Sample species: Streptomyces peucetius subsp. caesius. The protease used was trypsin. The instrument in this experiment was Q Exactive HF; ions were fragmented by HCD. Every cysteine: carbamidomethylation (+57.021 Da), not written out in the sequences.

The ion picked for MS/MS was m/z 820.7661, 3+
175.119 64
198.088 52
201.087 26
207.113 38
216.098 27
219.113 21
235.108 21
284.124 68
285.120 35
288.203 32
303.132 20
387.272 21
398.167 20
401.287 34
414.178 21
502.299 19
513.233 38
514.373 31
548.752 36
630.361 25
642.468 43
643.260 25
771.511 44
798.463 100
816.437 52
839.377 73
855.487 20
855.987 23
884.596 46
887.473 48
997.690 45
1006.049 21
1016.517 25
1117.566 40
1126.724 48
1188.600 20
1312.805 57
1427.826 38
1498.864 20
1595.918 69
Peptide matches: {"GSASFAETNPADWELLEKLLIR": "99%"}
PTMs: none
Formula: C111H174N28O35
Monoisotopic mass: 2459.2696 Da
Cleavages seen: 17 of 21
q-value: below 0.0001
Observed mass: 2459.276 Da
Residues whose order the peaks leave open: G1-A3, A6-T8
Fragment ions:
* 175.119 = y1
* 198.088 = b3-18
* 201.087 = AE internal
* 207.113 = SF-28 internal
* 216.098 = b3
* 219.113 = FA internal
* 235.108 = SF internal
* 284.124 = PAD internal
* 285.120 = b4-18
* 288.203 = y2
* 303.132 = b4
* 398.167 = NPAD internal
* 401.287 = y3
* 514.373 = y4
* 642.468 = y5
* 771.511 = y6
* 798.463 = y13^2+
* 855.487 = y14^2+
* 855.987 = y14^2+ M+1
* 884.596 = y7
* 997.690 = y8
* 1006.049 = y17^2+
* 1126.724 = y9
* 1312.805 = y10
* 1427.826 = y11
* 1498.864 = y12
* 1595.918 = y13